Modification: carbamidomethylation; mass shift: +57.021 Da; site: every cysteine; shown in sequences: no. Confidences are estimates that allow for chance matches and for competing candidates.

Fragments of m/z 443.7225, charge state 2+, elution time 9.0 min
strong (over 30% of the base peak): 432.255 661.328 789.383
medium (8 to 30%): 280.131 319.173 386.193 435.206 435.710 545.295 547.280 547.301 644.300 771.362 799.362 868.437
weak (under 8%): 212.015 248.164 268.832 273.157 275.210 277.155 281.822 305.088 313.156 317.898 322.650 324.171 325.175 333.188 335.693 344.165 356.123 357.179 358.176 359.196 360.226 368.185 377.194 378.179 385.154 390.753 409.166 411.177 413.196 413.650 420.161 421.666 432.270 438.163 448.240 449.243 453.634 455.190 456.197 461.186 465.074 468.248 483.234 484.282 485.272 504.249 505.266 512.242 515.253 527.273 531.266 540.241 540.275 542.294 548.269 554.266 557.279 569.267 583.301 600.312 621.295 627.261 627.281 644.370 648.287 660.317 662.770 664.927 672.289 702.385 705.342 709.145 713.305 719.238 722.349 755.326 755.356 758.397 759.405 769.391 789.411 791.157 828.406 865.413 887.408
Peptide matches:
1) PQNDLSGR	very high
Chemical formula: C35H59N13O14
Precursor error: +0.0 ppm
Bonds covered: 5 of 7
Precursor neutral mass: 885.430 Da
Order not fixed by the main ion series: S6-R8
Explained peaks: 661.328: y6 | 789.383: y7 | 432.255: y4 | 771.362: y7-H2O | 547.280: y5 | 386.193: y7-H2O 2+ | 644.300: y6-NH3 | 435.206: precursor-NH3 2+ | 319.173: y3 | 322.650: y6-NH3 2+ | 455.190: b4 | 438.163: b4-NH3

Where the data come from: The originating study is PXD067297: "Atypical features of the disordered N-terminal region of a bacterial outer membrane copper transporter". The sample is from Caulobacter vibrioides NA1000. Recorded for this sample: strain: NA1000; medium: PYE. Proteins were cut into peptides with trypsin. Measurements were performed with timsTOF Pro as the instrument.